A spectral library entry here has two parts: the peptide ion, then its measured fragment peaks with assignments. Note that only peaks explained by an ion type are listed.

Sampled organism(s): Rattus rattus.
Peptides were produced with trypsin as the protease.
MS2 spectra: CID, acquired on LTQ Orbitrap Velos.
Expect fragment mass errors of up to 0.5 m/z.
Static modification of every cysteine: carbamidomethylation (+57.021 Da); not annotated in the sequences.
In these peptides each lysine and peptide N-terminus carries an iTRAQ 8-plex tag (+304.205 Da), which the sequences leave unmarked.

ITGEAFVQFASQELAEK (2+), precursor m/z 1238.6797
418.30, 438 "b1"
451.33, 413 "y1"
651.34, 287 "y3"
705.47, 541 "b4"
776.52, 557 "b5"
777.52, 236 "b5 iso1"
895.61, 250 "a6"
923.60, 984 "b6"
924.59, 368 "b6 iso1"
1022.65, 1000 "b7"
1023.66, 419 "b7 iso1"
1108.68, 470 "y7"
1109.72, 248 "y7 iso1"
1150.70, 604 "b8"
1151.67, 394 "b8 iso1"
1179.68, 476 "y8"
1180.66, 244 "y8 iso1"
1297.70, 422 "b9"
1298.75, 303 "b9 iso1"
1326.73, 399 "y9"
1327.73, 313 "y9 iso1"
1368.72, 458 "b10"
1369.74, 353 "b10 iso1"
1437.73, 437 "b11-H2O or y10-NH3"
1454.75, 503 "y10"
1553.85, 359 "y11"
1554.81, 301 "y11 iso1"
1700.84, 314 "y12"
1701.85, 286 "y12 iso1"
1712.86, 262 "b13"
1713.81, 266 "b13 iso1"
1771.94, 224 "y13"
1772.95, 239 "y13 iso1"
1825.95, 357 "b14"
1826.98, 354 "b14 iso1"
1897.01, 263 "b15"
1897.96, 245 "b15 iso1"
Estimated confidence: 99%